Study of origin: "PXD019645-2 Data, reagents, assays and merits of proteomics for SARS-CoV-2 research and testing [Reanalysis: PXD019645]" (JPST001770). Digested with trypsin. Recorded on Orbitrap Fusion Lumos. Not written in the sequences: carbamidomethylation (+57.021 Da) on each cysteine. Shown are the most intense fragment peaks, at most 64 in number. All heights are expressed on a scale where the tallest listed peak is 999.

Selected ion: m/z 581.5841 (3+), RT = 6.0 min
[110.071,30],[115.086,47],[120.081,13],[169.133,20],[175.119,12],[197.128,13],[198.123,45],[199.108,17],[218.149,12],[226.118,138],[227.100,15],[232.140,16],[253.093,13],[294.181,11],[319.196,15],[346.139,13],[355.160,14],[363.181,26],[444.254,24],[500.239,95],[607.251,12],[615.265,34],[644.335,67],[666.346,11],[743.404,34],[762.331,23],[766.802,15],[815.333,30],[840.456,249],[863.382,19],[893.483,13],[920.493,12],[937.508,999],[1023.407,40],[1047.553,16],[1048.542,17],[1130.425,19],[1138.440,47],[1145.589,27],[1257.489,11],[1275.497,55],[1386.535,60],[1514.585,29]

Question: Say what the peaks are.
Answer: 175.12 -> y1; 232.14 -> y2; 363.18 -> y3; 500.24 -> y4; 615.27 -> y5; 762.33 -> y6; 863.38 -> y7; 1023.41 -> y8; 1138.44 -> y9; 1275.50 -> y10; 766.80 -> y12^2+; 815.33 -> y13^2+; 1257.49 -> y10-18; 1386.54 -> y11-17; 1514.59 -> y12-18; 355.16 -> internal PEQ; 607.25 -> internal PEQHD; 110.07 -> imm. H; 120.08 -> imm. F

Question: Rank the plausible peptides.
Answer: LPEQHDCTFDHMGR [almost certain]

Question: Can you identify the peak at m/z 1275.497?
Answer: m/z 1275.497 is assigned as y10, that is, the last 10 residues (HDCTFDHMGR), charge 1+.